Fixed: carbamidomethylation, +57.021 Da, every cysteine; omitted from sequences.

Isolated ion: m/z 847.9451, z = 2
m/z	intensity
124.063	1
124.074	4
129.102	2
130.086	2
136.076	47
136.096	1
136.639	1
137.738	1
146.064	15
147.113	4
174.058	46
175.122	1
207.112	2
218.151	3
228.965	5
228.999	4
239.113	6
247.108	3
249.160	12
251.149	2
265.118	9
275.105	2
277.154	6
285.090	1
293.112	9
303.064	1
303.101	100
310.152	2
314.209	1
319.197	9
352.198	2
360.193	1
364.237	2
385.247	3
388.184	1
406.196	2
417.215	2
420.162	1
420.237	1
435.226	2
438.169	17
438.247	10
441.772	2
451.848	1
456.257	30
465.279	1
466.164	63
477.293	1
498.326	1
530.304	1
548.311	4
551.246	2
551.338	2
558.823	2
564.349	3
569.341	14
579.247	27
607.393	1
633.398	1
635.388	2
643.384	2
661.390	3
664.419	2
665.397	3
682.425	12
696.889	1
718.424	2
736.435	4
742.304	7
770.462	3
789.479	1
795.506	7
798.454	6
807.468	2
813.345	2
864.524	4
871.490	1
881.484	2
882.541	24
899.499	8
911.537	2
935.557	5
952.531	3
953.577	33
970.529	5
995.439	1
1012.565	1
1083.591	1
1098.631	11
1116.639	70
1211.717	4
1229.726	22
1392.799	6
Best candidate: [Acetyl]-MEYIYASLLLHTAK, 99%
Modifications: acetylation on the N-terminus; Mass error: +0.4 ppm; Backbone bonds with an ion: 13 of 13; Measured neutral mass: 1693.876 Da; Order taken from the database: none
Assigned peaks: {"129.102": "y1-H2O+", "130.086": "y1-NH3+", "136.076": "imm Y", "146.064": "a1+", "147.113": "y1+", "174.058": "b1+", "218.151": "y2+", "239.113": "int(HT)", "249.160": "int(YI-CO)", "251.149": "int(LH)", "265.118": "int(EY-CO)", "275.105": "a2+", "277.154": "int(YI)", "285.090": "b2-H2O+", "293.112": "int(EY)", "303.101": "b2+", "310.152": "int(HTA)", "314.209": "int(SLL)", "319.197": "y3+", "352.198": "int(LHT)", "364.237": "int(LLH)", "385.247": "int(ASLL)", "388.184": "int(EYI-H2O)", "406.196": "int(EYI)", "435.226": "int(IYAS)", "438.169": "a3+", "438.247": "y4-H2O+", "441.772": "y8++", "456.257": "y4+", "465.279": "int(LLHT)", "466.164": "b3+", "477.293": "y9++", "558.823": "y10++", "569.341": "y5+", "579.247": "b4+", "664.419": "y6-H2O+", "665.397": "y6-NH3+", "682.425": "y6+", "795.506": "y7+", "813.345": "b6+", "864.524": "y8-H2O+", "882.541": "y8+", "953.577": "y9+", "1098.631": "y10-H2O+", "1116.639": "y10+", "1211.717": "y11-H2O+", "1229.726": "y11+", "1392.799": "y12+"}

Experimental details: Digestion enzyme: trypsin. Spectra from Orbitrap Exploris 480, fragmentation method HCD.